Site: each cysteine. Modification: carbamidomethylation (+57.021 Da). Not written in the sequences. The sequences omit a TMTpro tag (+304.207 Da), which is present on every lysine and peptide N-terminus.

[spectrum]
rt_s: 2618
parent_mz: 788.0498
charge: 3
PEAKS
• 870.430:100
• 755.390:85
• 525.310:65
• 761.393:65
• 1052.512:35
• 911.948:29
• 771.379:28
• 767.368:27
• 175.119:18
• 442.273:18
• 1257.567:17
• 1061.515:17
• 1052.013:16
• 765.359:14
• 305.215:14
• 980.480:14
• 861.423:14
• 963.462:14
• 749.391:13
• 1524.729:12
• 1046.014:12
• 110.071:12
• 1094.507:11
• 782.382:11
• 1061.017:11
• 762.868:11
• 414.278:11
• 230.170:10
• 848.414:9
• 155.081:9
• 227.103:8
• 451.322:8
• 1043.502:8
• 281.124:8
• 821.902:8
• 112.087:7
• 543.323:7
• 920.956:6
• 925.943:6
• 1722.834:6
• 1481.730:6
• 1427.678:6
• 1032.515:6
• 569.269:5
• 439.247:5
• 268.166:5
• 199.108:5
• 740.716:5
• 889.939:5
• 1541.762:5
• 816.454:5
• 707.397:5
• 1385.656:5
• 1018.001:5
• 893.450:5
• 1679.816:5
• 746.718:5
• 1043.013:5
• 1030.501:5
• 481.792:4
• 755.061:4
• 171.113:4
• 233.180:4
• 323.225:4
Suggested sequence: HT(+79.97)PTPGIYMGRPTYGSSR
P(correct): 0.75
Could also be: HTPT(+79.97)PGIYMGRPTYGSSR (0.25)
Too few site-determining ions to place the modification firmly.
Protein match: Transformer-2 protein homolog beta (TRA2B, P62995) | Protein's organism: Homo sapiens | Measured neutral mass: 2361.128 Da
Fragment annotation under the best match:
ion	m/z
imm H	110.071
imm R-NH3	112.087
internal PG	155.081
internal GI	171.113
y1+	175.119
internal PT	199.108
internal PGI	268.166
tag ion	305.215
a1+	414.278
b6-H3PO4++	439.247
b1+	442.273
b2-H3PO4+	525.310
y5+	569.269
p-H3PO4+++	755.390
y14-NH3++	762.868
y7+	767.368
y14++	771.379
p-NH3+++	782.382
y15++	821.902
y16-H2O++	861.423
y16++	870.430
y17-H3PO4++	911.948
y9-NH3+	963.462
y9+	980.480
b17++	1094.507
y11-NH3+	1257.567
y13-NH3+	1427.678
y14-NH3+	1524.729
y14+	1541.762
y16-NH3+	1722.834

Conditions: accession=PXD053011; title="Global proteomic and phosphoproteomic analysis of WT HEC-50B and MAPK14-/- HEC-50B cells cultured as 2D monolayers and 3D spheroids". The sample derives from Homo sapiens. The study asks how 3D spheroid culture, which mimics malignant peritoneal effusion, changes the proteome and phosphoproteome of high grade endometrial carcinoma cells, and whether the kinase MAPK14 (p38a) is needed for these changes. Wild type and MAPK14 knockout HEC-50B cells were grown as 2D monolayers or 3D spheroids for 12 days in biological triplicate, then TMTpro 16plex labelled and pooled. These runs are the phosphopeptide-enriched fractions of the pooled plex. Conditions of this sample: strain: HEC-50B; material: cells; time: 12 days culture; extract: phosphopeptides (Fe-NTA enrichment); mixed conditions: wild type and MAPK14 knockout, 2D monolayer and 3D spheroid; fraction: 1. The proteins had been digested by trypsin. Instrument used: Orbitrap Exploris 480. Fragmentation used: HCD.